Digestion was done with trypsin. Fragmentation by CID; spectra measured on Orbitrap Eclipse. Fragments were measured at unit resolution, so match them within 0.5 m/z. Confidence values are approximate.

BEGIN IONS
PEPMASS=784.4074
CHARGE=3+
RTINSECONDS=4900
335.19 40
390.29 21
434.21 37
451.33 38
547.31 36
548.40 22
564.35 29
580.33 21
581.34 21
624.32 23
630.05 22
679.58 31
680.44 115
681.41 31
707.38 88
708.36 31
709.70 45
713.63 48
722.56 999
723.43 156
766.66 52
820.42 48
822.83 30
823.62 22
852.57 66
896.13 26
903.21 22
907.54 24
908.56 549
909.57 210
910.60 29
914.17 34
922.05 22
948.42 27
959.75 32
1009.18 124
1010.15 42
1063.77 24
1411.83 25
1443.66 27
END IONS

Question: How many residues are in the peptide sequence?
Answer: The peptide is 18 residues long.

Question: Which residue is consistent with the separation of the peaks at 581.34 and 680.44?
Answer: Measured gap 99.10 versus residue mass 99.07: a match to valine (V).

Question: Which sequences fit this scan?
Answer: (tmtpro)-YLVVEPPEGDGALC(cam)LVC(cam)R
Match confidence: 99%

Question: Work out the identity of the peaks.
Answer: y(2) = 335.19, y(3) = 434.21, y(4) = 547.31, b(2) = 581.34, b(3) = 680.44, b(3) isotope = 681.41, y(5) = 707.38, y(5) isotope = 708.36, y(13)²⁺ = 722.56, y(6) = 820.42, b(14)²⁺ = 903.21, b(5) = 908.56, b(5) isotope = 909.57, y(8) = 948.42, b(15)²⁺ = 959.75, b(16)²⁺ = 1009.18, y(13) = 1443.66

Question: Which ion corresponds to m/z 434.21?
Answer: Ion: y(3). m/z: 434.21. Corresponds to the last 3 residues (VCR), charge 1+.

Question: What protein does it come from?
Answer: EPM2A-interacting protein 1 (EPM2AIP1, Q7L775), residues 26 to 43.